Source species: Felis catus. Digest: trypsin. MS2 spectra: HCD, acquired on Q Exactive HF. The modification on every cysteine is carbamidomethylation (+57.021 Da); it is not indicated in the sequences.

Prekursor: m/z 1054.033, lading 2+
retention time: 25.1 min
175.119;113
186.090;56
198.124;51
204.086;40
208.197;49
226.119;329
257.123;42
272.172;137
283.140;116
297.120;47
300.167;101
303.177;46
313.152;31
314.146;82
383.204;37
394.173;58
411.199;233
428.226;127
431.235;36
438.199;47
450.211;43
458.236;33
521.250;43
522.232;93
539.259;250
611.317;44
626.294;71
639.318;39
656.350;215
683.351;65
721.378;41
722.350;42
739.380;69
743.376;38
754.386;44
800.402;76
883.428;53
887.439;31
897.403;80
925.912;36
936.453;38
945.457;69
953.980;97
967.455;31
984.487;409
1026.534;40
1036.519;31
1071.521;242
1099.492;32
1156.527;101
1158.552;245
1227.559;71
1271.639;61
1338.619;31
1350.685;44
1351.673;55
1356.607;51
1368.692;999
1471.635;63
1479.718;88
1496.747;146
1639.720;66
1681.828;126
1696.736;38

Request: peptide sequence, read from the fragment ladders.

From precursor m/z 1054.033 and charge 2+, the neutral mass comes to 2106.051 Da.

We read the y series from the C-terminus, starting from water plus a proton (19.018):
y1 175.119: +156.101 = R
y2 303.177: +128.058 = Q
y3 431.235: +128.058 = Q
y5 656.350: +225.115 = tentatively P + Q, order unknown
y6 743.376: +87.026 = S
y7 800.402: +57.026 = G
y8 887.439: +87.037 = S
y9 984.487: +97.048 = P
y10 1071.521: +87.034 = S
y11 1158.552: +87.031 = S
y12 1271.639: +113.087 = L/I
y13 1368.692: +97.053 = P
y14 1496.747: +128.055 = Q
y16 1681.828: +185.081 = tentatively A + N, or G + Q, order unknown
The whole peptide (MH+) lies 425.23 above the last y ion, matching a gap (residues unknown)

b ladder from the N-terminus, baseline proton = 1.007:
b? 611.317: +610.310 = a gap (residues unknown)
b? 739.380: +128.063 = Q

So far the sequence reads [425.23 Da][185.081 Da]QPLSSPSGS[225.115 Da]QQR, with masses in place of the unread parts. L is written for L/I.

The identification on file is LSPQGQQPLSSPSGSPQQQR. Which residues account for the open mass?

425.23: LSPQ, 425.227 by calculation
185.081: GQ, 185.080 by calculation
225.115: PQ, 225.111 by calculation
Total: 2106.045 Da calculated, 2106.051 Da from the precursor.

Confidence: near certain, 99%
Peak assignments:
- 175.119: y1
- 303.177: y2
- 431.235: y3
- 656.350: y5
- 743.376: y6
- 800.402: y7
- 887.439: y8
- 984.487: y9
- 1071.521: y10
- 1158.552: y11
- 1271.639: y12
- 1368.692: y13
- 1496.747: y14
- 1681.828: y16
- 953.980: y18++
- 611.317: b6
- 739.380: b7
- 639.318: y5-NH3
- 967.455: y9-NH3
- 1350.685: y13-H2O
- 1351.673: y13-NH3
- 1479.718: y14-NH3
- 945.457: y18-NH3++
- 722.350: b7-NH3
- 186.090: internal-QG
- 198.124: internal-PQ-CO
- 226.119: internal-PQ
- 257.123: internal-QQ
- 283.140: internal-PQG
- 313.152: internal-SPQ
- 314.146: internal-QGQ
- 411.199: internal-PQGQ
- 539.259: internal-PQGQQ